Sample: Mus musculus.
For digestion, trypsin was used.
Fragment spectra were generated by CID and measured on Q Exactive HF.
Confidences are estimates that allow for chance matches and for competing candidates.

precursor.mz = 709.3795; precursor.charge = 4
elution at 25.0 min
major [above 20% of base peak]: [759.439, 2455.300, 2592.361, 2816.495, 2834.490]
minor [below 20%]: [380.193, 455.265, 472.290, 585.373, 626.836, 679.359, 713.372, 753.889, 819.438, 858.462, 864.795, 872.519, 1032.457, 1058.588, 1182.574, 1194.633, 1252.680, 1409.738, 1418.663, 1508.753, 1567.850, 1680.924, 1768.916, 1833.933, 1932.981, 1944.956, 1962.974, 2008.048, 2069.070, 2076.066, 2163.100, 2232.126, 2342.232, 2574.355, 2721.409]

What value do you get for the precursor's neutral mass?
2833.489 Da, obtained as 4 × (m/z − 1.00728).

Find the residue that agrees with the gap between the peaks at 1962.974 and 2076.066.
The observed gap, 113.092, agrees with the residue mass of leucine or isoleucine (L/I), 113.084.

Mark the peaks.
472.290 y4+ | 585.373 y5+ +L | 759.439 y7+ +SS | 872.519 y8+ +L | 1058.588 y10+ +GE | 1252.680 y11+ +H[+57.0215] | 626.836 y11++ | 1567.850 y14+ +TTL | 1680.924 y15+ +L | 2069.070 y18+ +HNH | 2342.232 y21+ +SVS | 2455.300 y22+ +L | 2592.361 y23+ +H | 864.795 y23+++ | 2721.409 y24+ +E | 380.193 b3+ +LEH | 1833.933 b16+ | 1962.974 b17+ +E | 2076.066 b18+ +L | 2163.100 b19+ +S | 455.265 y4-NH3+ | 2574.355 y23-H2O+ | 1944.956 b17-H2O+ | 2232.126 b20-H2O+ | 2834.490 precursor+

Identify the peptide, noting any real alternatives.
LEHLSVSHNHLTTLH[+57.0215]GELSSLPSLR
Confidence in the match: probable
Also possible: none in contention

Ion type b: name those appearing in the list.
b3, b16, b17, b18 and b19.

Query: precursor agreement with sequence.
The error is +1.9 ppm relative to the theoretical m/z of 709.3781.

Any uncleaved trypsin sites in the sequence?
No.

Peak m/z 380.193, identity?
m/z 380.193 is b3+: the first 3 residues (LEH), charge 1+.